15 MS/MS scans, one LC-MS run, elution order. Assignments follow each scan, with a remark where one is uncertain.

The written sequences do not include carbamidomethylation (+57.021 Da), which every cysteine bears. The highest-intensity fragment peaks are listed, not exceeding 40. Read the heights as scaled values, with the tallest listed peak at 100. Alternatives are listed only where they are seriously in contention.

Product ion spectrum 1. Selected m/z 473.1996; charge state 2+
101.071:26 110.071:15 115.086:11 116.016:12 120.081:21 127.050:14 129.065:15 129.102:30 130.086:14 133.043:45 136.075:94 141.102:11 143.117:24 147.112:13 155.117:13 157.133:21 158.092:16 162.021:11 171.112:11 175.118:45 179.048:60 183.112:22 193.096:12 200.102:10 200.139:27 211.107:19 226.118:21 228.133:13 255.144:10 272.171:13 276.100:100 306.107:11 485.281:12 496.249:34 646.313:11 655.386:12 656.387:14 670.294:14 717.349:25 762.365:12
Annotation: 179.05 -> y1 +C, 276.10 -> y2 +P, 670.29 -> b6, 101.07 -> Imm-Q, 133.04 -> Imm-C(cam)
First choice: NPQGCIPC (doubtful)

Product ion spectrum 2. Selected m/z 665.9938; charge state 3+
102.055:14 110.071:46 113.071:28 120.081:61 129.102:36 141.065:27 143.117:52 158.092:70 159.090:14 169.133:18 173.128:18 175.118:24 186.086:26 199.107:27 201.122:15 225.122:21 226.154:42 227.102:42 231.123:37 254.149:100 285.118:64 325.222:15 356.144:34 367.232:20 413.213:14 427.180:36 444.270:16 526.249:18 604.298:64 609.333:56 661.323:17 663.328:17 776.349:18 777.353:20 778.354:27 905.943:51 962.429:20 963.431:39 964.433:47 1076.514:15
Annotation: 285.12 -> y2 +HE, 413.21 -> y3 +K, 609.33 -> y5 +PV, 905.94 -> y16^2, 604.30 -> y16^3, 186.09 -> b2 +NA, 158.09 -> a2, 325.22 -> PVK internal, 356.14 -> PEE internal, 427.18 -> APEE internal, 526.25 -> PEEAV internal, 102.06 -> Imm-E, 110.07 -> Imm-H, 120.08 -> Imm-F
First choice: NAPEEAVFADTEIPVKHE (tentative)

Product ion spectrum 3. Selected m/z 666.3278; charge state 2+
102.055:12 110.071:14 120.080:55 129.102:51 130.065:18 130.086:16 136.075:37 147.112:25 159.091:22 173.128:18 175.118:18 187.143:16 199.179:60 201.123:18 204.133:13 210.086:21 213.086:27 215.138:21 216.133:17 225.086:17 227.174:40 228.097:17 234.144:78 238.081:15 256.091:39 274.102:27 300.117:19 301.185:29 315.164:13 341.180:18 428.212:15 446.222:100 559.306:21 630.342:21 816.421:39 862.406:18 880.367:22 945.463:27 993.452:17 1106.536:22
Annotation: 147.11 -> y1 +K, 234.14 -> y2 +S, 446.22 -> y4 +PD, 559.31 -> y5 +L, 630.34 -> y6 +A, 816.42 -> y7 +W, 945.46 -> y8 +E, 274.10 -> b3 +N(+0.98)GT, 129.10 -> y1-18, 130.09 -> y1-17, 216.13 -> y2-18, 428.21 -> y4-18, 256.09 -> b3-18, 187.14 -> TL-28 internal, 213.09 -> PD internal, 215.14 -> TL internal, 300.12 -> PDS internal, 102.06 -> Imm-E, 159.09 -> Imm-W
First choice: N(+0.98)GTLEWALPDSK (confident)

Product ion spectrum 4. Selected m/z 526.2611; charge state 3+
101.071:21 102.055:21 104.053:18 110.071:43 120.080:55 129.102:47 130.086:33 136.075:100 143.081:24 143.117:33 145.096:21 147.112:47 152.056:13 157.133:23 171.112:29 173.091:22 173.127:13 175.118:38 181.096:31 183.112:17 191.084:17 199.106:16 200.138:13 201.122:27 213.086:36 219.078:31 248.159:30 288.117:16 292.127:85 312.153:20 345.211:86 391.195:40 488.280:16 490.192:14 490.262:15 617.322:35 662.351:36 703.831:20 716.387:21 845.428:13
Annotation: 175.12 -> y1 +R, 488.28 -> y4 +EAI, 617.32 -> y5 +E, 716.39 -> y6 +V, 845.43 -> y7 +E, 173.09 -> b2 +TA, 288.12 -> b3 +D, 490.19 -> b5 +MA, 145.10 -> a2, 101.07 -> Imm-Q, 102.06 -> Imm-E, 104.05 -> Imm-M
First choice: TADMALQEVEEAIR with an M+1 precursor (confident)

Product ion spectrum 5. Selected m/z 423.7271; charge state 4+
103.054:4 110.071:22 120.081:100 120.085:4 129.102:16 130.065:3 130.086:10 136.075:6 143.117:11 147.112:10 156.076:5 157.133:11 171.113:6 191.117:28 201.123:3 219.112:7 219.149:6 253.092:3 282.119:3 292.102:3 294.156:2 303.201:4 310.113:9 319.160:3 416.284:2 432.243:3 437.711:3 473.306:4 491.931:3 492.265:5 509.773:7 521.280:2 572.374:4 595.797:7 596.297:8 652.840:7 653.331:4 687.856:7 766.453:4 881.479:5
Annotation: 147.11 -> y1 +K, 303.20 -> y3 +GV, 416.28 -> y4 +L, 473.31 -> y5 +G, 572.37 -> y6 +V, 766.45 -> y8 +GH, 881.48 -> y9 +N(+0.98), 509.77 -> y10^2 +H, 595.80 -> y12^2 +GD, 687.86 -> y14^2 +AI, 491.93 -> y15^3 +V, 219.11 -> b2 +AF, 129.10 -> y1-18, 130.09 -> y1-17, 191.12 -> a2, 143.12 -> VA-28 internal, 171.11 -> VA internal, 253.09 -> DH internal, 294.16 -> GHV internal, 310.11 -> GDH internal, 110.07 -> Imm-H, 120.08 -> Imm-F, 492.27 -> y15^3 iso1, 596.30 -> y12^2 iso1
First choice: AFVAIGDHN(+0.98)GHVGLGVK (confident)

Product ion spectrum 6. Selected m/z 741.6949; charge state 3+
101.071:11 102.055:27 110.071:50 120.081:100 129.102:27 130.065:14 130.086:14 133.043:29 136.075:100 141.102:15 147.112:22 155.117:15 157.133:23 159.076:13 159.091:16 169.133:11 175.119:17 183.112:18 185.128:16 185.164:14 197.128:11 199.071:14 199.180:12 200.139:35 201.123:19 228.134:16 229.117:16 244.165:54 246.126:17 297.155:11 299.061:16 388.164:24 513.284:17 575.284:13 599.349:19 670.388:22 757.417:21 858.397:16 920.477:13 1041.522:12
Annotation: 147.11 -> y1 +K, 244.17 -> y2 +P, 599.35 -> y6, 670.39 -> y7 +A, 757.42 -> y8 +S, 920.48 -> y9 +Y, 228.13 -> b2 +NL, 388.16 -> b3 +C, 858.40 -> b7, 129.10 -> y1-18, 130.09 -> y1-17, 200.14 -> a2, 102.06 -> Imm-E, 133.04 -> Imm-C(cam), 136.08 -> Imm-Y
First choice: NLCLVEEVESEYSAAANVPK with an M+1 precursor (fairly confident)

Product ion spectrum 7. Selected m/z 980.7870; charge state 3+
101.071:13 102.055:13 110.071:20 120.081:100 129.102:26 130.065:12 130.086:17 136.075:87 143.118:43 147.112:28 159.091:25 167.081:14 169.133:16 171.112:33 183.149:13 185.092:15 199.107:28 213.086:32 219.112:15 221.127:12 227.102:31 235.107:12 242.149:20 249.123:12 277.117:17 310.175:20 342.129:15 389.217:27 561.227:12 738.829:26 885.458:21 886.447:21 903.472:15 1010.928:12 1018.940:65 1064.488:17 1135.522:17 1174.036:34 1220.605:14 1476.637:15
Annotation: 147.11 -> y1 +K, 310.18 -> y2 +Y, 1064.49 -> y8, 1135.52 -> y9 +A, 1476.64 -> y12 +PDE, 738.83 -> y12^2, 1018.94 -> y17^2, 249.12 -> b2 +FT, 903.47 -> b8, 129.10 -> y1-18, 130.09 -> y1-17, 885.46 -> b8-18, 886.45 -> b8-17, 221.13 -> a2, 143.12 -> IG-28 internal, 171.11 -> IG internal, 185.09 -> PD-28 internal, 199.11 -> PE-28 internal, 213.09 -> PD internal, 227.10 -> PE internal, 277.12 -> FE internal, 342.13 -> PDE internal, 561.23 -> PEYGN internal, 102.06 -> Imm-E, 120.08 -> Imm-F, 136.08 -> Imm-Y, 159.09 -> Imm-W
First choice: FTIGNAWIPEYGNPDEASDFEYIYK with an M+1 precursor (fairly confident)

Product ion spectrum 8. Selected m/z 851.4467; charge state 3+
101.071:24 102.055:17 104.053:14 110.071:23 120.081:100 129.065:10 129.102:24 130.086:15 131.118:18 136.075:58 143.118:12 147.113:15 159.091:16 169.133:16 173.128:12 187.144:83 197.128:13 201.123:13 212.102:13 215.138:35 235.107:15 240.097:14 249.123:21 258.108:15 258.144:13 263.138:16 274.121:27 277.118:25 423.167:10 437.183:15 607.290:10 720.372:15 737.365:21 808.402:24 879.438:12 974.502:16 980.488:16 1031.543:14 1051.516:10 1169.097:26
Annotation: 147.11 -> y1 +K, 974.50 -> y17^2, 1169.10 -> y20^2 +FEI, 215.14 -> b2 +TL, 129.10 -> y1-18, 130.09 -> y1-17, 197.13 -> b2-18, 187.14 -> a2, 101.07 -> Imm-Q, 102.06 -> Imm-E, 120.08 -> Imm-F
First choice: TLFEITDLLTDRDTAQQTIQTK with an M+1 precursor (tentative)

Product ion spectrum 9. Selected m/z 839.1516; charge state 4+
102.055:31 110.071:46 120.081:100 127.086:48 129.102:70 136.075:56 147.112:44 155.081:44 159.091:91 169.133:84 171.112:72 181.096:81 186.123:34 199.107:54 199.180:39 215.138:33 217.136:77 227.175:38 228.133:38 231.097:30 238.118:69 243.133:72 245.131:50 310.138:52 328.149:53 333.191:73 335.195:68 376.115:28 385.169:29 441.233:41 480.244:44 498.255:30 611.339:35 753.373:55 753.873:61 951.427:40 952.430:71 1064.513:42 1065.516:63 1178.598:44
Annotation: 147.11 -> y1 +K, 245.13 -> b2 +LM, 129.10 -> y1-18, 217.14 -> a2, 102.06 -> Imm-E, 110.07 -> Imm-H, 120.08 -> Imm-F, 136.08 -> Imm-Y
First choice: LMINVDDFNYALENDVKPAFGHSNEELEK with an M+2 precursor (doubtful) or LMINVDDFNYALEN(+0.98)DVKPAFGHSNEELEK with an M+1 precursor (doubtful) or LMINVDDFNYALENDVKPAFGHSN(+0.98)EELEK with an M+1 precursor (doubtful)

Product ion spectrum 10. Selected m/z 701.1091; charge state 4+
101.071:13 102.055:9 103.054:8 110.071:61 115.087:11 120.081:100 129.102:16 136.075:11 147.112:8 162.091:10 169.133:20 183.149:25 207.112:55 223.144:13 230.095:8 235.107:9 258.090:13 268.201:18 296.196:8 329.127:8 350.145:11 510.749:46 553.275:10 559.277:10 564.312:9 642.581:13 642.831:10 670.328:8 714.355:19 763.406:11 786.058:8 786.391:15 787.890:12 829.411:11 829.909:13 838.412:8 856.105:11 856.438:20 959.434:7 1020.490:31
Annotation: no assignments
First choice: unassigned

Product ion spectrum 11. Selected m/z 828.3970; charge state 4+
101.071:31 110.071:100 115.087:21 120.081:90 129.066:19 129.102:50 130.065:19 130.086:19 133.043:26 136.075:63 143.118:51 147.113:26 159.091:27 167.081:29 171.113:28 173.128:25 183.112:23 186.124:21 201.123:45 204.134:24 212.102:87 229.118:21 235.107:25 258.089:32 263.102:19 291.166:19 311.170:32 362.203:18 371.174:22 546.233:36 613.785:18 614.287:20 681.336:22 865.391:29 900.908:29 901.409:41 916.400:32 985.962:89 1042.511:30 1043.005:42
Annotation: 147.11 -> y1 +K, 204.13 -> y2 +G, 291.17 -> y3 +S, 362.20 -> y4 +A, 865.39 -> y15^2, 900.91 -> y16^2 +A, 985.96 -> y18^2 +GI, 1042.51 -> y19^2 +I, 201.12 -> b2 +VT, 546.23 -> b5 +GQC, 916.40 -> b8 +PCL, 129.10 -> y1-18, 130.09 -> y1-17, 186.12 -> y2-18, 183.11 -> b2-18, 173.13 -> a2, 143.12 -> IG-28 internal, 171.11 -> IG internal, 212.10 -> PN internal, 229.12 -> DL internal, 235.11 -> FD-28 internal, 258.09 -> CP internal, 263.10 -> FD internal, 311.17 -> PNV internal, 371.17 -> PCL internal, 681.34 -> PCLPNV internal, 101.07 -> Imm-Q, 110.07 -> Imm-H, 120.08 -> Imm-F, 133.04 -> Imm-C(cam), 901.41 -> y16^2 iso1, 1043.01 -> y19^2 iso1
First choice: VTGQCPCLPNVIGIACDLCAVHHFDLASGK with an M+1 precursor (fairly confident)

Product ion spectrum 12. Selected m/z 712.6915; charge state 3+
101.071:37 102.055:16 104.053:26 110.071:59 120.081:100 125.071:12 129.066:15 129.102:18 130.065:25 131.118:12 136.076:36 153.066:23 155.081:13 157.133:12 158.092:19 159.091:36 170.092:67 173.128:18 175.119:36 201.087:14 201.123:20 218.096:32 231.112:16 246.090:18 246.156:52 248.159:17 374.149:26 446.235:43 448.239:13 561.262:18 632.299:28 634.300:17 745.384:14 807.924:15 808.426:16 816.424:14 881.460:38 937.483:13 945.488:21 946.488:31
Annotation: 175.12 -> y1 +R, 246.16 -> y2 +A, 446.24 -> y4 +AE, 561.26 -> y5 +D, 632.30 -> y6 +A, 745.38 -> y7 +L, 816.42 -> y8 +A, 807.92 -> y15^2, 881.46 -> y16^2 +F, 945.49 -> y17^2 +Q, 246.09 -> b2 +NM, 374.15 -> b3 +Q, 158.09 -> y1-17, 218.10 -> a2, 201.09 -> AE internal, 101.07 -> Imm-Q, 102.06 -> Imm-E, 104.05 -> Imm-M, 120.08 -> Imm-F, 808.43 -> y15^2 iso1
First choice: NMQFEIDRLTAALADAEAR with an M+1 precursor (confident)

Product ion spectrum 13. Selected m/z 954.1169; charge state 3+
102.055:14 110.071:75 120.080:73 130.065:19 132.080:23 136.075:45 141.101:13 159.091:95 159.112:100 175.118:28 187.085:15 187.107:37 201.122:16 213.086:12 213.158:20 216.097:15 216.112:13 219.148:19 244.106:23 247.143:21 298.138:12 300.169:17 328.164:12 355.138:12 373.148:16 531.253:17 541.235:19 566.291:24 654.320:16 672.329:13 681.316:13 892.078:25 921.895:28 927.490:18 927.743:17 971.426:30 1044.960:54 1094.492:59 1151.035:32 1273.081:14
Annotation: 175.12 -> y1 +R, 566.29 -> y4 +VYE, 681.32 -> y5 +D, 921.90 -> y15^2, 971.43 -> y16^2 +V, 1044.96 -> y17^2 +F, 1094.49 -> y18^2 +V, 1151.04 -> y19^2 +I, 187.11 -> b2 +SV, 672.33 -> b6, 298.14 -> b3-18, 541.24 -> b5-18, 654.32 -> b6-18, 159.11 -> a2, 201.12 -> VT internal, 213.16 -> IV internal, 216.10 -> TN internal, 216.11 -> GW-28 internal, 219.15 -> VF-28 internal, 244.11 -> GW internal, 247.14 -> VF internal, 300.17 -> WI internal, 355.14 -> EGW-18 internal, 373.15 -> EGW internal, 102.06 -> Imm-E, 110.07 -> Imm-H, 120.08 -> Imm-F, 136.08 -> Imm-Y, 159.09 -> Imm-W
First choice: SVEGWIVFVTNVHEEAHEDDVYER with an M+1 precursor (fairly confident)

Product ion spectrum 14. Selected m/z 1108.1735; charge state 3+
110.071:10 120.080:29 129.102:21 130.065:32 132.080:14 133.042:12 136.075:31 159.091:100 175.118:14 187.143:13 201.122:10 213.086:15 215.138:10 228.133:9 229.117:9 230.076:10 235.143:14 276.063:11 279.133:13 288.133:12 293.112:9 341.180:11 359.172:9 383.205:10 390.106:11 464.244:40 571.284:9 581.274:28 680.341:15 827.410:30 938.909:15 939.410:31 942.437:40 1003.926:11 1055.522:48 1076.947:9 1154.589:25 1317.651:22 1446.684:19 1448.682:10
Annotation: 175.12 -> y1 +R, 464.24 -> y4 +TTS, 215.14 -> b2 +LT, 938.91 -> b16^2, 383.21 -> b3-18, 571.28 -> b5-18, 187.14 -> a2, 341.18 -> PDK internal, 390.11 -> CDN internal, 120.08 -> Imm-F, 133.04 -> Imm-C(cam), 136.08 -> Imm-Y, 159.09 -> Imm-W, 939.41 -> b16^2 iso1
First choice: LTWTSPDKDSWACDNVEYVIDFVN(+0.98)TTSR with an M+2 precursor (doubtful) or LTWTSPDKDSWACDN(+0.98)VEYVIDFVNTTSR with an M+2 precursor (doubtful)

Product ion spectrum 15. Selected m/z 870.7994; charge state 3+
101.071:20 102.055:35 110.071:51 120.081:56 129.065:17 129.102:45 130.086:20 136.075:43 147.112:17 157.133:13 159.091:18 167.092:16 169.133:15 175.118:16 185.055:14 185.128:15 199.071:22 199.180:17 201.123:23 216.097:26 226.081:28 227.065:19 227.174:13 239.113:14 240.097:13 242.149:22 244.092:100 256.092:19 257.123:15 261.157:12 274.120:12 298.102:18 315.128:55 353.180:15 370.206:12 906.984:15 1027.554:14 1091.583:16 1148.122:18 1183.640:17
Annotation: 147.11 -> y1 +K, 261.16 -> y2 +N, 906.98 -> y17^2, 1027.55 -> y19^2 +QL, 1091.58 -> y20^2 +Q, 1148.12 -> y21^2 +L, 1183.64 -> y22^2 +A, 244.09 -> b2 +NE, 315.13 -> b3 +A, 129.10 -> y1-18, 130.09 -> y1-17, 226.08 -> b2-18, 227.07 -> b2-17, 298.10 -> b3-17, 216.10 -> a2, 157.13 -> AL-28 internal, 185.13 -> AL internal, 199.18 -> LL-28 internal, 201.12 -> LS internal, 227.17 -> LL internal, 242.15 -> LQ internal, 257.12 -> QQ internal, 370.21 -> LQQ internal, 101.07 -> Imm-Q, 102.06 -> Imm-E, 110.07 -> Imm-H
First choice: NEALQQLLLSTGHALLIDTTESNK with an M+1 precursor (fairly confident)

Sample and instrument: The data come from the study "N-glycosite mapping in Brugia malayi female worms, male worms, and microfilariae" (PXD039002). The material is from Brugia malayi. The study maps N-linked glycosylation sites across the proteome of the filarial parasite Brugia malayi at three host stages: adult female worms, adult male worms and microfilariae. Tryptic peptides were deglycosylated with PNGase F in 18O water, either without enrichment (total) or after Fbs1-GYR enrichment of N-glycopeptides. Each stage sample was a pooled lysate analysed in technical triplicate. Worm lysis in SDS/DTT, FASP trypsin digestion, optional Fbs1-GYR N-glycopeptide enrichment, PNGase F deglycosylation in 18O water; nanoLC C18 (Aurora 25 cm) 180 min gradient, Q Exactive, top-10 stepped-energy HCD, technical triplicates. Experimental condition: material: microfilariae; time: microfilariae; treatment: PNGase F deglycosylation in 18O water; extract: total tryptic peptides (no enrichment). Enzymatic digestion was performed using trypsin. Peptides were fragmented with HCD and the spectra were recorded on Q Exactive.